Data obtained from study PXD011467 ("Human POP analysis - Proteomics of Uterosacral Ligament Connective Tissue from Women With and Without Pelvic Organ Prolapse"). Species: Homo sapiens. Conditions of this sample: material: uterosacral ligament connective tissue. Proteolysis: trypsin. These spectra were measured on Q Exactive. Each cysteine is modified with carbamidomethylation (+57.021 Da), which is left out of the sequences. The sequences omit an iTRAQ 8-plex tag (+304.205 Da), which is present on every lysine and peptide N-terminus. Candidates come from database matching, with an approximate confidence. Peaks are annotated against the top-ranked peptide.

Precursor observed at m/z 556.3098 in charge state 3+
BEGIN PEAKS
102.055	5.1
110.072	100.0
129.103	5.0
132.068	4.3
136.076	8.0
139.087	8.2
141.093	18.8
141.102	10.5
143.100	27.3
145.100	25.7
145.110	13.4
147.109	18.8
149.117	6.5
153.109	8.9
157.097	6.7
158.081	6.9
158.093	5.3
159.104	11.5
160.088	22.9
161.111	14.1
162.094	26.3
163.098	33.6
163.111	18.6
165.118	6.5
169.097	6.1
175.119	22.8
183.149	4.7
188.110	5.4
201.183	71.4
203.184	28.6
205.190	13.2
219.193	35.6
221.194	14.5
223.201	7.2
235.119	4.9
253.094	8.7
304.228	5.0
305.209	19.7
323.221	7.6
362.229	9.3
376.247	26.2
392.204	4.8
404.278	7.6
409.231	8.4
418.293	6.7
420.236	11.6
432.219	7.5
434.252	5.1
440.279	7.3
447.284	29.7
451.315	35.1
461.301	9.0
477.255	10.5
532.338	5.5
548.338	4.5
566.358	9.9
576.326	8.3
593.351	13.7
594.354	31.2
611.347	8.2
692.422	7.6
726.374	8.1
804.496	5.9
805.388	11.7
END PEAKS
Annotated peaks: {"451.32": "y1 +K", "611.35": "y2 +C", "726.37": "y3 +D", "432.22": "y4 2+ +H", "376.25": "b1 +A", "447.28": "b2 +A", "594.35": "b3 +F", "804.50": "b5 +PL", "566.36": "a3", "110.07": "immonium H", "305.21": "tag ion"}
Proposed sequence: AAFPLHDCK
Reliability: 99%
Modified residues: only the fixed ones | Precursor mass error: -2.8 ppm | Intensity explained: 29% | Species: Homo sapiens